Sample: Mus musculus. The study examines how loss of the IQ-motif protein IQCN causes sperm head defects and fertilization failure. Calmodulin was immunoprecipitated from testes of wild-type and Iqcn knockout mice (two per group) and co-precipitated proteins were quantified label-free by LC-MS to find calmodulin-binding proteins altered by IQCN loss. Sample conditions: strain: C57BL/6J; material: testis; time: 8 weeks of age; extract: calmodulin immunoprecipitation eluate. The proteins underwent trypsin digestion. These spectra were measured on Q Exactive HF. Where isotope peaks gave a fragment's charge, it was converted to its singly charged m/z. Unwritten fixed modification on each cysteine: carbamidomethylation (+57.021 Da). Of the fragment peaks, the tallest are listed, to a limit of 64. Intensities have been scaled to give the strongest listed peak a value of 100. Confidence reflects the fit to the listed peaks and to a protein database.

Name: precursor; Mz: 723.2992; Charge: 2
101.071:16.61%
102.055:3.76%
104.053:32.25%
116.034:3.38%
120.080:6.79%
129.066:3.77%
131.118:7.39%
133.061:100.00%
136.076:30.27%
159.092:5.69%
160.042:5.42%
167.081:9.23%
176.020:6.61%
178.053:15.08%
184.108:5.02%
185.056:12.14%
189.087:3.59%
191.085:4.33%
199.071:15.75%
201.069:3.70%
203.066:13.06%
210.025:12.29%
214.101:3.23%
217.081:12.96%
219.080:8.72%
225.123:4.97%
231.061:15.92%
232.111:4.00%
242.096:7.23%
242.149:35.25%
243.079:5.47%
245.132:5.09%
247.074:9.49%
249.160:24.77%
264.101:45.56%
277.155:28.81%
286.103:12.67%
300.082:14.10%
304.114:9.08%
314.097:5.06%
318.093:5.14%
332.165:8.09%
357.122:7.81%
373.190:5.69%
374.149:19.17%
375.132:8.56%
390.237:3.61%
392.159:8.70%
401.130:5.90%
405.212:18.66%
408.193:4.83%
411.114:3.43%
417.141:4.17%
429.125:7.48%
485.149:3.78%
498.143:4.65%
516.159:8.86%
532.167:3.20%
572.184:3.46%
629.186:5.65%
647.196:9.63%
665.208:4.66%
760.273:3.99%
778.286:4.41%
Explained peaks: y1 = 133.061, y2 = 264.101, y3 = 392.159, b2 = 231.061, b3 = 318.093, b6 = 665.208, b7 = 778.286, y1-NH3 = 116.034, y2-NH3 = 247.074, y3-H2O = 374.149, y3-NH3 = 375.132, b3-H2O = 300.082, b4-H2O = 429.125, b5-H2O = 516.159, b6-H2O = 647.196, a2 = 203.066, internal SE-CO = 189.087, internal SM-CO = 191.085, internal SE-H2O = 199.071, internal SM-H2O = 201.069, internal SE = 217.081, internal SM = 219.080, internal LQ = 242.149, internal ML = 245.132, internal LY-CO = 249.160, internal LY = 277.155, internal SES-H2O = 286.103, internal SES = 304.114, internal SML = 332.165, internal LQM = 373.190, internal LYL = 390.237, internal YLQ = 405.212, internal MLY = 408.193, Imm-Q = 101.071, Imm-E = 102.055, Imm-M = 104.053, Imm-Y = 136.076
Possible peptides:
1) DDSESMLYLQMN - 99%
Chemical formula: C59H92N14O24S2; Error: -0.8 ppm; Matched intensity: 77%; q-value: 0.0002; Observed mass: 1444.584 Da; Peptide ends: one end was not made by the enzyme; Residues the ladder does not order: E4-M6, Y8-L9